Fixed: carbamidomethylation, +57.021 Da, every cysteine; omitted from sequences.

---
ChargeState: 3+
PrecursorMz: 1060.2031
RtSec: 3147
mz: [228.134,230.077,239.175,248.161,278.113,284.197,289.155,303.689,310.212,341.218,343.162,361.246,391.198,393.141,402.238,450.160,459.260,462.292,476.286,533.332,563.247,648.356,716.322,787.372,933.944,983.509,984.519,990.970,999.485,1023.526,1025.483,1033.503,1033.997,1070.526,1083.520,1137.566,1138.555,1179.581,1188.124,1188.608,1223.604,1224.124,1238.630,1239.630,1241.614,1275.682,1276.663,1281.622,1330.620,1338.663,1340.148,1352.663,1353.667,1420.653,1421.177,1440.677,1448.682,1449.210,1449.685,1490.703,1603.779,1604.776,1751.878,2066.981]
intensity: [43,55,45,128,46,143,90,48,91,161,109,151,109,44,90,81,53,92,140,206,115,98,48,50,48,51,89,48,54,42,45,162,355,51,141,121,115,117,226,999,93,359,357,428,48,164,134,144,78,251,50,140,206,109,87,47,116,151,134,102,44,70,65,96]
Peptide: GILGYNDAPLVSIDFNHNPASSTFDATLTK
Confidence: good, 90%
Calculated monoisotopic mass: 3177.5619 Da; Bonds covered: 14 of 29; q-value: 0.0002; Observed mass: 3177.587 Da; Residues the ladder does not order: G1-L3, Y5-D7, A8-V11, S12-F15, N16-H17, P19-A20, S22-F24, T29-K30
Peak identities: 1239.630 = y12 iso1, 1238.630 = y12, 1033.997 = y19++ iso1, 1353.667 = y13 iso1, 533.332 = y5, 1033.503 = y19++, 341.218 = b4, 361.246 = y3, 284.197 = b3, 1352.663 = y13, 248.161 = y2, 1179.581 = y22-NH3++, 343.162 = PASS internal, 648.356 = y6, 1223.604 = y23++, 462.292 = y4, 310.212 = PLV internal, 450.160 = GYND internal, 1604.776 = y15 iso1, 983.509 = y9, 1070.526 = y10, 787.372 = b8-NH3, 716.322 = b7-NH3, 393.141 = YND internal, 1603.779 = y15

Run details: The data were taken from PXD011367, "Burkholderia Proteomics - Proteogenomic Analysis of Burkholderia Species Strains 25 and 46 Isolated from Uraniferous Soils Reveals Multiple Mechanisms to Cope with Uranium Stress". Organism: Burkholderia sp. H5.7(2011). Conditions of this sample: strain: SRS-46; genome: SAMN08567954; material: cells; treatment: uranyl nitrate; dose: 1000 µM uranium; time: 1 day; medium: 4 M medium with 0.04% yeast extract. Digestion of the proteins employed trypsin. Note that the instrument was Q Exactive.